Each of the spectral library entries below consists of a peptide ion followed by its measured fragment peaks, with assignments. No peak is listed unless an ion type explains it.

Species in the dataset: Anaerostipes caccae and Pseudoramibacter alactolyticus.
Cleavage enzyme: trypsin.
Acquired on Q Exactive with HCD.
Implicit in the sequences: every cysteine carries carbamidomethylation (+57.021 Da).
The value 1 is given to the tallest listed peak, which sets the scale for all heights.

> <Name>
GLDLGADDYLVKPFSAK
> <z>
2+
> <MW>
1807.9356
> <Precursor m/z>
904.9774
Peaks
129.102 0.128 "y1-H2O"
136.075 0.142 "imm Y"
143.117 0.177 "a2"
147.112 0.071 "y1"
171.112 0.240 "b2"
201.123 0.117 "y2-NH3"
229.118 0.112 "internal LD"
286.140 1.000 "b3"
305.182 0.161 "y3"
357.174 0.062 "internal DLGA"
394.123 0.078 "internal DDY"
456.242 0.093 "b5"
507.206 0.096 "internal DDYL"
527.282 0.085 "b6"
531.291 0.101 "y5-H2O"
549.303 0.882 "y5"
677.397 0.730 "y6"
705.871 0.142 "y13(2+)"
762.407 0.121 "y14(2+)"
776.467 0.301 "y7"
889.548 0.304 "y8"
1052.619 0.184 "y9"
1167.641 0.214 "y10"
1282.659 0.323 "y11"
1353.713 0.117 "y12"
1410.726 0.502 "y13"
END
Est. probability: 0.99